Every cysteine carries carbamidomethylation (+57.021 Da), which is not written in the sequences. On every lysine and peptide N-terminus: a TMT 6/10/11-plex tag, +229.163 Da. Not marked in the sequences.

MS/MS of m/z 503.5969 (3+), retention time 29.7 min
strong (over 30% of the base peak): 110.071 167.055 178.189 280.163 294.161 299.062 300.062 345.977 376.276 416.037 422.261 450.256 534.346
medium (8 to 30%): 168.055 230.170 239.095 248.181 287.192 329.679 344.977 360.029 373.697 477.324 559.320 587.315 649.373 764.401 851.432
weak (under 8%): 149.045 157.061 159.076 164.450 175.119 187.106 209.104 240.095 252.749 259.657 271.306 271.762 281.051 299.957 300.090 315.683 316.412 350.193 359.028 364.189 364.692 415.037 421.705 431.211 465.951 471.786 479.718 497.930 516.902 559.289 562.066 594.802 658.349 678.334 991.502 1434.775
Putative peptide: GYHASDDGTK [0.99]
Elemental formula: C59[13C]8H103N15[15N]2O22
Calculated monoisotopic mass: 1507.7673 Da
Mass error: +1.1 ppm
Share of listed intensity explained: 46%
Bond coverage: 9 of 9
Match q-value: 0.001
Protein: Fibulin-2 (FBLN2, P98095)
Protein positions: 846-855
Protein's organism: Homo sapiens
Measured neutral mass: 1507.769 Da
Order not shown by the fragments: none
Peak labels: imm(H) at 110.07; int(AS) at 159.08; int(HA) at 209.10; tag ion at 230.17; b1 at 287.19; b3 2+ at 294.16; b4 2+ at 329.68; b5-H2O 2+ at 364.19; y5-H2O 2+ at 373.70; y1 at 376.28; b6-H2O 2+ at 421.71; a2 at 422.26; b2 at 450.26; y2 at 477.32; y3 at 534.35; a3 at 559.32; b3 at 587.32; y4 at 649.37; b4 at 658.35; y5 at 764.40; y6 at 851.43

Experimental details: The sample analysed here came from Homo sapiens. Peptides were produced with trypsin as the protease. Measured on Q Exactive (HCD).